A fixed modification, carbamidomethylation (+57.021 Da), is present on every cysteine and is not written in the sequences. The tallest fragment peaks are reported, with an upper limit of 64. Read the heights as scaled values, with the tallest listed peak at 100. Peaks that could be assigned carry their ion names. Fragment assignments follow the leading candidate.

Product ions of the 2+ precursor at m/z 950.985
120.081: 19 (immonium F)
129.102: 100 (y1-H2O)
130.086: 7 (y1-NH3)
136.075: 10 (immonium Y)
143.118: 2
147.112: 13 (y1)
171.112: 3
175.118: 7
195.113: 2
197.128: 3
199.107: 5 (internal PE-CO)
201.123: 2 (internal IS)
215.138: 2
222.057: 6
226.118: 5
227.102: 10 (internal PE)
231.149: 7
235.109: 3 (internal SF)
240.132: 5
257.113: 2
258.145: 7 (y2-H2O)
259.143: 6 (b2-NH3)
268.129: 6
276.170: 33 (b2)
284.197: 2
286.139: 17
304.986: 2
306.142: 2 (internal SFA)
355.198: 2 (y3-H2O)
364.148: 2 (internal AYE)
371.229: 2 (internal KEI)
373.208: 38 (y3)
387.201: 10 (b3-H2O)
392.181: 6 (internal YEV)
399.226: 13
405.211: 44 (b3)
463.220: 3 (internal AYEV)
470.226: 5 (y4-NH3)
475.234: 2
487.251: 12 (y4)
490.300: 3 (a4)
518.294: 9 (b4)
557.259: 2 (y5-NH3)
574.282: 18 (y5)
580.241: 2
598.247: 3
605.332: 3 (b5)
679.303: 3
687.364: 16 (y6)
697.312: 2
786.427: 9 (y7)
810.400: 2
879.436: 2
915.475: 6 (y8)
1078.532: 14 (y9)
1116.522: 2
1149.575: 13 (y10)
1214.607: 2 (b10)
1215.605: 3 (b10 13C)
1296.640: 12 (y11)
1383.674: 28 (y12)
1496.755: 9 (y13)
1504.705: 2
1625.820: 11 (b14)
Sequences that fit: {"FKEISFAYEVLSNPEK": "high, 99%"}
Modified residues: none
Formula: C89H133N19O27
Matched intensity: 83%
Backbone bonds with an ion: 14 of 15
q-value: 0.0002
Organism: Mus musculus
Neutral mass: 1899.955 Da

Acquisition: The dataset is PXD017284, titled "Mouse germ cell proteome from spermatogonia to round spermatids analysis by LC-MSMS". Material from Mus musculus was analysed. Sample conditions: material: male germ cells; fraction: fraction 4. The digest was prepared with trypsin. These are HCD spectra acquired on Q Exactive HF.